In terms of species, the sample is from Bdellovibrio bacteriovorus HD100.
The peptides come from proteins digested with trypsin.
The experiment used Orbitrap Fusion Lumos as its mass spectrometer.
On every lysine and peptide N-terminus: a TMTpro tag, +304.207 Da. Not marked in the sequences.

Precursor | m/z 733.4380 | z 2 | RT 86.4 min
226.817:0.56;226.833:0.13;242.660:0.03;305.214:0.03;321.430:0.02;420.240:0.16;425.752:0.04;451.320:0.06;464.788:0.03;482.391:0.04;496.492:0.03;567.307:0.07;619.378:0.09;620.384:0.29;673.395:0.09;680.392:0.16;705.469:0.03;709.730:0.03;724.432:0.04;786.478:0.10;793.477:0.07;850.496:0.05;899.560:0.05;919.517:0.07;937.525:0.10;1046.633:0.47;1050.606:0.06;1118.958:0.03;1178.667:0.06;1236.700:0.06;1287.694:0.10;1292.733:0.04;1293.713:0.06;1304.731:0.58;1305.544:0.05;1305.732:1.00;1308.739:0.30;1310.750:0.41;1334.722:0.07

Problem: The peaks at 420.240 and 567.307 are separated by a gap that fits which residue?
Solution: A residue mass of 147.068, that of phenylalanine (F), matches the observed gap of 147.067.

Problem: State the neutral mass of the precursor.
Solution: Using (m/z − 1.00728) × 2, the mass is 1464.861 Da.

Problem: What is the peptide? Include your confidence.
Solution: DFLLGSLQLR (0.99)

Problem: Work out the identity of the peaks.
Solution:
tag ion 305.21
b1 420.24
b2 567.31
y6 673.40
b3 680.39
parent-H2O^2+ 724.43
y7 786.48
b4 793.48
b5 850.50
y8 899.56
b6-H2O 919.52
b6 937.53
y9 1046.63
b7 1050.61
b8 1178.67

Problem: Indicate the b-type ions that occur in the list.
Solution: b1, b2, b3, b4, b5, b6, b7 and b8.

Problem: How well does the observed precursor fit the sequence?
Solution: We calculate m/z 733.4385, so the error is -0.7 ppm.

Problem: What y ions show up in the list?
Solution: y6, y7, y8 and y9.

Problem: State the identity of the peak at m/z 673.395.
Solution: m/z 673.395 = y6; the last 6 residues (GSLQLR), charge 1+.